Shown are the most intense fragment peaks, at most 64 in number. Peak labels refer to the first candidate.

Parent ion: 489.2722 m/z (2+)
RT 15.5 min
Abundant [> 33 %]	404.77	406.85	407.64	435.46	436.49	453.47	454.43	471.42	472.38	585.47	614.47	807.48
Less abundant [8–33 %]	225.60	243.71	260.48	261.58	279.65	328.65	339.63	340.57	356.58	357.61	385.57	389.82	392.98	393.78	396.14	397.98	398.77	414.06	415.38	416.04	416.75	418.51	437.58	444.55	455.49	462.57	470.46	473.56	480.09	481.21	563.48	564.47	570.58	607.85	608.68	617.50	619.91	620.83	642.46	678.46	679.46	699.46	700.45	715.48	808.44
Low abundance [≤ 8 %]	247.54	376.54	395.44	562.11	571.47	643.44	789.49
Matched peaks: 395.44 [y6-H2O++]; 406.85 [b7++]; 563.48 [y4]; 564.47 [y4 13C]; 678.46 [y5]; 679.46 [y5 13C]; 699.46 [b6]; 700.45 [b6 13C]; 789.49 [y6-H2O]; 807.48 [y6]; 808.44 [y6 13C]
Interpretation: AVEDRKLF - very high, 99%
PTMs: none; Theoretical neutral mass: 976.5342 Da; Precursor error: -4.4 ppm; Intensity explained: 18%; Backbone bonds with an ion: 5 of 7; Cleavage: one end was not made by the enzyme

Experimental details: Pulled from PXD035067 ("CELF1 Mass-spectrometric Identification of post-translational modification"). Species: Homo sapiens. Recorded for this sample: strain: MCF-10A; material: cells, GFP-CELF1 immunoprecipitate gel band; genotype: overexpression of GFP-tagged wild-type CELF1; extract: chymotrypsin digest. Enzymatic digestion was performed using chymotrypsin. Fragmentation: CID; instrument: Orbitrap Fusion Lumos. MS2 resolution: low (0.5 m/z tolerance).